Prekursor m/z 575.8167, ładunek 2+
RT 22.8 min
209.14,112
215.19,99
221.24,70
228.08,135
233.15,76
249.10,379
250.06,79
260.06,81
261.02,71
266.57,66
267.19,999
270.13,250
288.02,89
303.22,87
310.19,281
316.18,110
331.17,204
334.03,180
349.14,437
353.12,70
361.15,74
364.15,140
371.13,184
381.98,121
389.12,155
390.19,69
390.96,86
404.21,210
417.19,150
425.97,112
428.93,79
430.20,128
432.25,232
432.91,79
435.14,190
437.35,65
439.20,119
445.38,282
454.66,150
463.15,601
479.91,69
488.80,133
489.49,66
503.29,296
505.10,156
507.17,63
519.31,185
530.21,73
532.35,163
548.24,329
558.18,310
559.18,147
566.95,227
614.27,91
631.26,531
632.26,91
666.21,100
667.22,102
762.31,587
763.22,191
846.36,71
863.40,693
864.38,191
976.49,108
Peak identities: [(303.22, "y2 +KR"), (404.21, "y3 +T"), (503.29, "y4 +V"), (631.26, "y5 +Q"), (316.18, "y5 2+"), (762.31, "y6 +M"), (863.40, "y7 +T"), (432.25, "y7 2+"), (532.35, "y9 2+ +SL"), (288.02, "b3 +SSL"), (389.12, "b4 +T"), (614.27, "y5-NH3"), (846.36, "y7-NH3"), (270.13, "b3-H2O"), (371.13, "b4-H2O"), (260.06, "a3"), (361.15, "a4"), (488.80, "y8 2+ or b9 2+"), (976.49, "y8 or b9"), (566.95, "precursor-H2O 2+"), (632.26, "y5 13C"), (763.22, "y6 13C"), (864.38, "y7 13C")]
Assignment: SSLTMQVTKR
Confidence: almost certain
Modified residues: none
Mass error: +1.1 ppm
Share of listed intensity explained: 40%
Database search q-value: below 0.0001
Residues the ladder does not order: S2-L3, K9-R10

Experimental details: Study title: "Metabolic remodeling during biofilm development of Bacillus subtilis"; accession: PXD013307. Biological source: Bacillus subtilis subsp. subtilis NCIB 3610 = ATCC 6051 = DSM 10. The sample: strain: NCIB 3610; material: pellicle biofilm cells; time: 32 h. Proteolytic enzyme: trypsin. Fragmented using HCD. Expect fragment mass errors of up to 0.5 m/z.